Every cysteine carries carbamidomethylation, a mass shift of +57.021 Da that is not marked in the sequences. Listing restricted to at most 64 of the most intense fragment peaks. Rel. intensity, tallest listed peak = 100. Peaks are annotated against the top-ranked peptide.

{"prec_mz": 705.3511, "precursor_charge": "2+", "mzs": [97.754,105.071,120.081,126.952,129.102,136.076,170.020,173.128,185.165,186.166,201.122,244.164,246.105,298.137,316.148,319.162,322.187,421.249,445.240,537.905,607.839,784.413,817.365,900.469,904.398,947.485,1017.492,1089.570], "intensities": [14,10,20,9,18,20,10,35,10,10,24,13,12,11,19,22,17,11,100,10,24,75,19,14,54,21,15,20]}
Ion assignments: y4 = 445.240, y7 +PEI = 784.413, y8 +Y = 947.485, b2 +LS = 201.122, b3 +D = 316.148, y1-H2O = 129.102, b3-H2O = 298.137, a2 = 173.128, imm F = 120.081, imm Y = 136.076
Top hit: LSDFYPEIPNSK
Confidence: highly likely, 90%
Chemical formula: C65H96N14O21; Error: +0.1 ppm; Share of listed intensity explained: 54%; Bond coverage: 5 of 11; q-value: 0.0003; Taxon: Flavobacterium johnsoniae; Measured neutral mass: 1408.688 Da; Order taken from the database: L1-S2, P6-I8, P9-K12

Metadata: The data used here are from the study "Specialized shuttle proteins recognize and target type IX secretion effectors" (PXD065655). The sample was sourced from Flavobacterium johnsoniae. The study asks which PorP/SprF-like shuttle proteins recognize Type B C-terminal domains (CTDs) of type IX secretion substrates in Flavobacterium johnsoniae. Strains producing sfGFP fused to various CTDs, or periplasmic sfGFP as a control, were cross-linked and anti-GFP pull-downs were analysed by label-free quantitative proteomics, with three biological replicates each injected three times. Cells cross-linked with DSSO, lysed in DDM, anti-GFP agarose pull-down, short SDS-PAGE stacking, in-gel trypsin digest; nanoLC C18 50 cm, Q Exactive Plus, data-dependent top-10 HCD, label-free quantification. Protease: trypsin. The measurements were made on Q Exactive Plus. Fragment m/z values are singly charged equivalents where a charge could be assigned, and as recorded otherwise.